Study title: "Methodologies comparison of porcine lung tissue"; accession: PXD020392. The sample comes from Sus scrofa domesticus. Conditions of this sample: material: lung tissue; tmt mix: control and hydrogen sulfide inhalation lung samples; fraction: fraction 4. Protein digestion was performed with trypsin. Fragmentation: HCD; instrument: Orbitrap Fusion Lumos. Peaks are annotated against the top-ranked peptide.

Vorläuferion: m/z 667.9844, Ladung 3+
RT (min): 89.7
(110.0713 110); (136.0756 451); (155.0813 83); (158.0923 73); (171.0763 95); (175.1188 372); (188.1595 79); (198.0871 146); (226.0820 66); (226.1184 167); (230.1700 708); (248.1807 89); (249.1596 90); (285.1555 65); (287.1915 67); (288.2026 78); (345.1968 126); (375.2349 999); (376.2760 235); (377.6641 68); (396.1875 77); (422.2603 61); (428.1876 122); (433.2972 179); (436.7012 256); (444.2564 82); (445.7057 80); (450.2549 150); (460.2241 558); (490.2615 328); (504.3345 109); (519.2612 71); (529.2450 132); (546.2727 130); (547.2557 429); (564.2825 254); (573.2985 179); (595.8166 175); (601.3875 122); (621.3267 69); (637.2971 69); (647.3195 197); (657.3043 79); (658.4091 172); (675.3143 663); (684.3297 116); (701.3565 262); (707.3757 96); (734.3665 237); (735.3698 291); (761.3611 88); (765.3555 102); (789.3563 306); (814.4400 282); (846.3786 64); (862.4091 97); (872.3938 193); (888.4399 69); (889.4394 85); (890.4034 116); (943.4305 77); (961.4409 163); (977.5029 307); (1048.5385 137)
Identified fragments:
* 175.1188 = y1
* 288.2026 = y2
* 375.2349 = y3
* 490.2615 = y4
* 637.2971 = y5
* 765.3555 = y6
* 345.1968 = b1
* 460.2241 = b2
* 547.2557 = b3
* 675.3143 = b4
* 789.3563 = b5
* 890.4034 = b6
* 961.4409 = b7
* 158.0923 = y1-NH3
* 573.2985 = y5-CH4SO
* 701.3565 = y6-CH4SO
* 814.4400 = y7-CH4SO
* 977.5029 = y8-CH4SO
* 1048.5385 = y9-CH4SO
* 529.2450 = b3-H2O
* 657.3043 = b4-H2O
* 872.3938 = b6-H2O
* 943.4305 = b7-H2O
* 519.2612 = a3
* 647.3195 = a4
* 761.3611 = a5
* 862.4091 = a6
* 136.0756 = immonium Y
* 230.1700 = cleaved tag
Peptide call: (tmt)-DDSQNTAYLQM(ox)DSLR
Confidence: 99%
PTMs: a TMT 6/10/11-plex tag on the N-terminus and oxidation on M11
Molecular formula: C79[13C]4H133N22[15N]O32S
Monoisotopic mass: 2000.9312 Da
Mass error: +0.1 ppm
Share of listed intensity explained: 64%
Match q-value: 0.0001
Source protein: IgG heavy chain (IGHG, L8AXK3)
Protein positions: 93-107
Observed mass: 2000.931 Da
Residues the ladder does not order: Y8-L9